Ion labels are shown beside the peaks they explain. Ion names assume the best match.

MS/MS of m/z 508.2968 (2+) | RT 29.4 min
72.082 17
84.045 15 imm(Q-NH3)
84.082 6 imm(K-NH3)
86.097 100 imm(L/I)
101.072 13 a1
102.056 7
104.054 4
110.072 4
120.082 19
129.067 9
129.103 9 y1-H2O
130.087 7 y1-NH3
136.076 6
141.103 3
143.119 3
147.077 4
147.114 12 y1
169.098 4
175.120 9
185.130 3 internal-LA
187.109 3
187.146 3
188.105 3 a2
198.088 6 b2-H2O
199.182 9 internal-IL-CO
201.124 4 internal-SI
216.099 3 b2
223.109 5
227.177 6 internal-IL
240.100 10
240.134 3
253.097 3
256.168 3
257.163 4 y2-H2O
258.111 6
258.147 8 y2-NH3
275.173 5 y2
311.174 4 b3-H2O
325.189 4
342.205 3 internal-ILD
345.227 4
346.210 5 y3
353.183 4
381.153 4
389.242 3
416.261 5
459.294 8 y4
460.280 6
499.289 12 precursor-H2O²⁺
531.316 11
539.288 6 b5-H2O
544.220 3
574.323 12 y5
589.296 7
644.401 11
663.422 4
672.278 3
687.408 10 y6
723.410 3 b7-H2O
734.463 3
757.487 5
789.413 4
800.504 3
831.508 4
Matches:
  QSILDLAQK	99%
Modifications: none
Molecular formula: C44H78N12O15
Monoisotopic mass: 1014.5710 Da
Explained intensity: 56%
Cleavages seen: 7 of 8
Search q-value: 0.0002
From protein: Branched-chain-amino-acid aminotransferase (BCAT1, A0A9L0T9P7)
Location: 357-365
Protein's organism: Equus caballus
Observed mass: 1014.579 Da

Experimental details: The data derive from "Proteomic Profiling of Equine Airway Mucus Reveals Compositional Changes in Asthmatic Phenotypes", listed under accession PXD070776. Sample species: Equus caballus. Experimental condition: material: airway mucus from bronchoalveolar lavage fluid; extract: Alcian Blue precipitated mucus pellet, FASP tryptic digest. The protease used was trypsin. Recorded with HCD fragmentation (instrument: Q Exactive HF).